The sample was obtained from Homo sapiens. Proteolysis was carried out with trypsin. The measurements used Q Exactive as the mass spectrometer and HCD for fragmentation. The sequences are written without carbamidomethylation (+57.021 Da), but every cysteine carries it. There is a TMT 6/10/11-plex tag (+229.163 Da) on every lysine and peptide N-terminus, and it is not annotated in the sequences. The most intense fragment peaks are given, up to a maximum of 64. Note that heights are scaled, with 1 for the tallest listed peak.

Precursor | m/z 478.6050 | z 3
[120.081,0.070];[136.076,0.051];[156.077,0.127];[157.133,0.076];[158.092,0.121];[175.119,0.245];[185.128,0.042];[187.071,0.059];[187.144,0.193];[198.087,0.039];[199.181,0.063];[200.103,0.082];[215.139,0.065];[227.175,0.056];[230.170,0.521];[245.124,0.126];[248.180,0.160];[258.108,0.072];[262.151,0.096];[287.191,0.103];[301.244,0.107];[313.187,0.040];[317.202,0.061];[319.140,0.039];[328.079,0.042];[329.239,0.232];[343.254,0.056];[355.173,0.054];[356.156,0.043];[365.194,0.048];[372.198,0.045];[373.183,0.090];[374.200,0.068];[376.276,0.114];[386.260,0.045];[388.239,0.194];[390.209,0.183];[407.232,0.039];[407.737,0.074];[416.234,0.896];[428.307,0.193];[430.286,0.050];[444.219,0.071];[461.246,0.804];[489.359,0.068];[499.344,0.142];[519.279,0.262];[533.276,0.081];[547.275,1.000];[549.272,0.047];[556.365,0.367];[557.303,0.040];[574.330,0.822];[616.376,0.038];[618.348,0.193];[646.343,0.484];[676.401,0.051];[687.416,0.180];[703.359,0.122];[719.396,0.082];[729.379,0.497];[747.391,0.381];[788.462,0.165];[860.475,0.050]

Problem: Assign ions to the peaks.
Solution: 157.133 -> LA-CO internal, 158.092 -> y1-NH3, 175.119 -> y1, 185.128 -> LA internal, 187.144 -> TI-CO internal, 199.181 -> IL-CO internal, 200.103 -> AQ internal, 215.139 -> TI internal, 227.175 -> IL internal, 230.170 -> intact tag, 245.124 -> y2-NH3, 262.151 -> y2, 287.191 -> b1, 313.187 -> LAQ internal, 372.198 -> y3-H2O, 373.183 -> y3-NH3, 388.239 -> a2, 390.209 -> y3, 416.234 -> b2, 444.219 -> y4-NH3, 461.246 -> y4, 519.279 -> a3, 547.275 -> b3, 557.303 -> y5-NH3, 574.330 -> y5, 618.348 -> a4, 646.343 -> b4, 687.416 -> y6, 719.396 -> a5, 729.379 -> b5-H2O, 747.391 -> b5, 788.462 -> y7, 860.475 -> b6

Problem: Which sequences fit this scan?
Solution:
#1 GEMVTILAQSR 99%

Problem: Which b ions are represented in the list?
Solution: b1, b2, b3, b4, b5 and b6.

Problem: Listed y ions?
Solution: y1, y2, y3, y4, y5, y6 and y7.

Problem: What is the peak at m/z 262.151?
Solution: Ion: y2. m/z: 262.151. Corresponds to the last 2 residues (SR), charge 1+.